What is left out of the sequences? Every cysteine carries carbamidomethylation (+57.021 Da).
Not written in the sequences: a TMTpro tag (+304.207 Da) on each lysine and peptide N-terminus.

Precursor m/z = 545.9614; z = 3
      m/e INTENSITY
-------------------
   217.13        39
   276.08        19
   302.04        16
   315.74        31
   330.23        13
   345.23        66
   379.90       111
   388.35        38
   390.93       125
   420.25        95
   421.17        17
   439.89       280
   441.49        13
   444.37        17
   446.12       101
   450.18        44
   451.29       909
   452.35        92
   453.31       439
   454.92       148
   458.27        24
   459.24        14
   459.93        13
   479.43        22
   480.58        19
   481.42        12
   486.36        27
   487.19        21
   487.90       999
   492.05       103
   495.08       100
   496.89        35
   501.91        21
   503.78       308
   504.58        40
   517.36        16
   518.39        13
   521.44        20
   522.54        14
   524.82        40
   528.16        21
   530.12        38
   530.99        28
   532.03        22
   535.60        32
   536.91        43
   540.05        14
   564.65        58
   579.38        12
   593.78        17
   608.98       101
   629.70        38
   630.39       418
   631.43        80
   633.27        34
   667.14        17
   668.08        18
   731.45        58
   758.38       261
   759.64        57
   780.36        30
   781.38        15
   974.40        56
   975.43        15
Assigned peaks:
451.29: y1+
731.45: y3+
439.89: y4++
503.78: y5++
608.98: y7++
420.25: b1+
630.39: b3+
758.38: b4+
379.90: b4++
453.31: b5++
536.91: b6++
390.93: y4-H3PO4++
454.92: y5-H3PO4++
487.90: b6-H3PO4++
421.17: b1+ 13C
452.35: y1+ 13C
631.43: b3+ 13C
Proposed sequence: DPIQM[Oxidation]S[Phospho]LK
ID confidence: 0.99
Competing matches: nothing close
Modified residues: oxidation on M5 and phosphorylation on S6
Monoisotopic mass: 1634.8600 Da
Precursor error: +1.5 ppm
Share of listed intensity explained: 75%
Species: Mus musculus
Neutral mass: 1634.862 Da
Peptide ends: one end was not made by the enzyme
Stretches of unproven order: P2-I3

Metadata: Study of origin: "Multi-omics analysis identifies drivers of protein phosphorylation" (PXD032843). Species of origin: Mus musculus. Experimental condition: strain: Collaborative Cross strains (mixed in multiplex); material: kidney; treatment: fasted 6 hours; extract: Fe-NTA phosphopeptide enrichment; multiplexed samples: male and female mice of 58 Collaborative Cross strains plus pooled reference. Digested with Lys-C. Note that fragmentation was by CID. The fragment scans are low resolution (about ±0.5 m/z).